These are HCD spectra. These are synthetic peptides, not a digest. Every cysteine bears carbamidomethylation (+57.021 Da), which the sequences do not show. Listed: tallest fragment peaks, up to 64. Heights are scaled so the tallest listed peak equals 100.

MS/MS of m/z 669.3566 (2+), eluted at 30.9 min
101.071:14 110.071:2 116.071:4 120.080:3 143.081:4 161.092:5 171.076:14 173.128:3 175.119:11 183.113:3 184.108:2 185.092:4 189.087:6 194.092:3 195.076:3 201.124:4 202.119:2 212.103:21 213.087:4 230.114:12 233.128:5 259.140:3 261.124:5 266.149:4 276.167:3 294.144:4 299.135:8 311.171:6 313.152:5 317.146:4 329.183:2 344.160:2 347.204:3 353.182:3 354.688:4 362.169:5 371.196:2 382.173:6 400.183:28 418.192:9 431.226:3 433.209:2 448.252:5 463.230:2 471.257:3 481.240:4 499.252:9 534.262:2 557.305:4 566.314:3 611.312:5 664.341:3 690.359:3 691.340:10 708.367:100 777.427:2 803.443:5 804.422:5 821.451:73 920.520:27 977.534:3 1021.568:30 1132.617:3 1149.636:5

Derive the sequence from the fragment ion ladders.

Precursor m/z 669.3566 at 2+ works out to 1336.699 Da neutral mass.

y ions: C-terminus first, starting mass water plus a proton (19.018):
y1 175.119: +156.101 = R
y2 276.167: +101.048 = T
y3 347.204: +71.037 = A
y4 448.252: +101.048 = T
y5 611.312: +163.060 = Y
y6 708.367: +97.055 = P
y7 821.451: +113.084 = L/I
y8 920.520: +99.069 = V
y9 1021.568: +101.048 = T
y10 1149.636: +128.068 = Q
How far from the last y ion to MH+? 188.07 = a gap that could be G + M, or S + T

b ions in order from the N-terminus, measured from a proton (1.007):
b2 189.087: +188.080 = a gap that could be G + M, or S + T
b3 317.146: +128.059 = Q
b4 418.192: +101.046 = T

Sequence with mass gaps: <188.080>QTVLPYTATR. L is written for L/I.

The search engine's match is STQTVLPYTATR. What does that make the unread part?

188.080 Da is ST, whose residues add up to 188.080.
Peptide mass: 1336.699 Da (calculated).

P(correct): 0.99
Annotated peaks: 101.07 (Q immonium), 161.09 (a2), 171.08 (b2-18), 173.13 (int(TV-28)), 175.12 (y1), 183.11 (int(TV-18)), 189.09 (b2), 201.12 (int(TV)), 202.12 (int(TQ-28)), 212.10 (int(TQ-18)), 230.11 (int(TQ)), 233.13 (int(PY-28)), 259.14 (y2-17), 261.12 (int(PY)), 276.17 (y2), 299.14 (b3-18), 311.17 (int(QTV-18)), 317.15 (b3), 329.18 (int(QTV)), 344.16 (int(PYT-18)), 347.20 (y3), 354.69 (y6^2), 362.17 (int(PYT)), 400.18 (b4-18), 418.19 (b4), 431.23 (y4-17), 433.21 (int(PYTA)), 448.25 (y4), 499.25 (b5-18), 566.31 (y10-18^2), 611.31 (y5), 690.36 (y6-18), 691.34 (y6-17), 708.37 (y6), 803.44 (y7-18), 804.42 (y7-17), 821.45 (y7), 920.52 (y8), 1021.57 (y9), 1149.64 (y10)